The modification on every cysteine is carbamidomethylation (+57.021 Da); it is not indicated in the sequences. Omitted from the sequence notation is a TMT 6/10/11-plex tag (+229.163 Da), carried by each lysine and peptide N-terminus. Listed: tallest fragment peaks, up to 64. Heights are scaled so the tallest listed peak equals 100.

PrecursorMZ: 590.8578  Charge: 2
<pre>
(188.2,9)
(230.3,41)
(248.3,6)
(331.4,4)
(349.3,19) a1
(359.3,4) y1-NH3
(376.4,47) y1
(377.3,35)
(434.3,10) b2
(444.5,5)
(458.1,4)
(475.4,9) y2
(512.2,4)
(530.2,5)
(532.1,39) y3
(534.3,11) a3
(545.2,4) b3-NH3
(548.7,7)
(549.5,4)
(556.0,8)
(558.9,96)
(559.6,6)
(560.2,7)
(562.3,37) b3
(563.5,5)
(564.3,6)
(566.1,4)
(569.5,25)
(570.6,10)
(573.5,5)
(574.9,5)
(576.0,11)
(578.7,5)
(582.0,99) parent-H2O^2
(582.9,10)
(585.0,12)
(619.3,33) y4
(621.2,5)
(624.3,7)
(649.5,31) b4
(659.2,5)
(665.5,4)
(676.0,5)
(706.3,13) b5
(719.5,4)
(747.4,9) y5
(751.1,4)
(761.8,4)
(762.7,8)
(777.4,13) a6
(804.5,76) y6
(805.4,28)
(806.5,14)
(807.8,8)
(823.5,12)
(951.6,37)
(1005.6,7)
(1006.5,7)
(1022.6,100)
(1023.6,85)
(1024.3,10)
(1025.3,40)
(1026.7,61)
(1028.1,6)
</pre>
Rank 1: FGQSGVK - 99%
Mods: only the fixed ones | Molecular formula: C48[13C]8H91N11[15N]2O14 | Theoretical neutral mass: 1179.7018 Da | Matched intensity: 36% | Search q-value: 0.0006 | Taxon: Paratrimastix pyriformis | Precursor neutral mass: 1179.701 Da

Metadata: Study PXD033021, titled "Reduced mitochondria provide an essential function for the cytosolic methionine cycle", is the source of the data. Sample source (organism): Paratrimastix pyriformis. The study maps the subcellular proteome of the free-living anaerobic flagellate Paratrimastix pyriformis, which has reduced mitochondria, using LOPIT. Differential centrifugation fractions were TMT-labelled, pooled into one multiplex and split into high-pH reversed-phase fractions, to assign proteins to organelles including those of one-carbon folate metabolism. Recorded for this sample: material: cells; tmt channels: differential centrifugation subcellular fractions (LOPIT). Digestion: trypsin. Acquired on Orbitrap Fusion with CID. Fragment masses are of low resolution, good to about 0.5 m/z.